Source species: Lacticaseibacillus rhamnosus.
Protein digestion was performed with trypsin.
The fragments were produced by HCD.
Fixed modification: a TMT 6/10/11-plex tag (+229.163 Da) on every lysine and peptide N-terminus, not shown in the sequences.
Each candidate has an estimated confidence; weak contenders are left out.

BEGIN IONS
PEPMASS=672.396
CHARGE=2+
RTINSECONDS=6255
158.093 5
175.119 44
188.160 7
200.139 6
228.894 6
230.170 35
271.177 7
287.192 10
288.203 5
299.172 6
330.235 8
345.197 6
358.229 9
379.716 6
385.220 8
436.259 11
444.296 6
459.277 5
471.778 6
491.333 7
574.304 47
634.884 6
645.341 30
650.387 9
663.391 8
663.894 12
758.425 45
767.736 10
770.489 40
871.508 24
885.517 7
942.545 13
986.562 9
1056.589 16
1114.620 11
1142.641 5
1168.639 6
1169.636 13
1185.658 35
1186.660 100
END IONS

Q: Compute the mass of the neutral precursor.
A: The expression (m/z − 1.00728) × 2 evaluates to 1342.777 Da.

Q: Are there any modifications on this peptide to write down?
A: No, none to report.

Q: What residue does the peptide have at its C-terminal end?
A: Arginine [R].

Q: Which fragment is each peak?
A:
574.304  b(4)
758.425  b(6)
175.119  y(1)
770.489  y(7)
230.170  intact tag
645.341  b(5)
871.508  b(7)
1056.589  b(9)
942.545  b(8)
663.894  precursor-H2O^2 13C
287.192  b(1)
358.229  b(2)
986.562  y(9)
330.235  a(2)
663.391  precursor-H2O^2
385.220  y(3)-NH3
885.517  y(8)
271.177  y(2)-NH3
299.172  internal LAN
459.277  b(3)
288.203  y(2)
158.093  y(1)-NH3

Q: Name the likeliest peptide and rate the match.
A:
#1 GATDALLANIR	firm

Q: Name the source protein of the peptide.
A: Tyrosine-protein phosphatase (iphP_1, A0A6N2Y3P7), residues 268 to 278; number of other genes with the same peptide: 4.

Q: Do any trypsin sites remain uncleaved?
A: Count: 0.